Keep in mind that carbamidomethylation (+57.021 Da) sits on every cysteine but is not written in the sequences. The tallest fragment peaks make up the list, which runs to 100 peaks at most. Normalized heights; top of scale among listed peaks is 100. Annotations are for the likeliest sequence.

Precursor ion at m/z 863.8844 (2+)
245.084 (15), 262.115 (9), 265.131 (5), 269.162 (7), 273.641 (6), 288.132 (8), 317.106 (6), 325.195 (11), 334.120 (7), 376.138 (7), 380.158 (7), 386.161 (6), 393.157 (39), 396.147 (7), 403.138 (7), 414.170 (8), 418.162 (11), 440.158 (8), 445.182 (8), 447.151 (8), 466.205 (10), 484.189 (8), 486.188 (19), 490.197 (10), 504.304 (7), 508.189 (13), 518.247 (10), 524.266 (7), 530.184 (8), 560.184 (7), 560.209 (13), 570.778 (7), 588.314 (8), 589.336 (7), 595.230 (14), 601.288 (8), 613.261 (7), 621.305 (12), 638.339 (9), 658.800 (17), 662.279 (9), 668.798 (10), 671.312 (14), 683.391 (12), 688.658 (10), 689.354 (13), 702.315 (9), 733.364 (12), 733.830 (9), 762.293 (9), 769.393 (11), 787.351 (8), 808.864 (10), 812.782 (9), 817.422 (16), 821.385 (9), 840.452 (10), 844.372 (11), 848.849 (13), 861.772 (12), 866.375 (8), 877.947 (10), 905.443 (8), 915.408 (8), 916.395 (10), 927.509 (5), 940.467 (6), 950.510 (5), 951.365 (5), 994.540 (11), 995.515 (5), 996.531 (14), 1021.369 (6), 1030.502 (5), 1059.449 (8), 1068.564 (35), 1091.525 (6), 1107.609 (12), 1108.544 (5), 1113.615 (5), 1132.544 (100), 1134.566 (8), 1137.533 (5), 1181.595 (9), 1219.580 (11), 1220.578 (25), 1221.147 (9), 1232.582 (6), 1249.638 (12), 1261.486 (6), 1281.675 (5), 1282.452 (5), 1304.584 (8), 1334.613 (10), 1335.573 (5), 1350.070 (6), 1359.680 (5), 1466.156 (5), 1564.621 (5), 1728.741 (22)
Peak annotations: 689.354: y(6), 817.422: y(7) +Q, 518.247: y(9)++ +M[+15.9949]A, 1132.544: y(10) +P, 1219.580: y(11) +S, 1334.613: y(12) +N[+0.9840], 262.115: b(2) +NF, 393.157: b(3) +M, 508.189: b(4) +N[+0.9840], 595.230: b(5) +S, 601.288: y(5)-NH3, 658.800: y(12)-H2O++, 376.138: b(3)-NH3, 1021.369: b(9)-NH3, 447.151: internal N[+0.9840]SPM[+15.9949]
Rank 1: NFMN[+0.9840]SPM[+15.9949]AQADWVAK
Assignment confidence: leaning, 80%
Competing matches: NFMN[+0.9840]SP[+15.9949]MAQADWVAK, doubtful, 15%
These differ only in where the modification sits.

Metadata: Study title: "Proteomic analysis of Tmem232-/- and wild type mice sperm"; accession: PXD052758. The sample was taken from Mus musculus. Digest: trypsin. Measured on timsTOF Pro. The peak lists were processed by MaxQuant, which moves fragments of known charge to their 1+ m/z.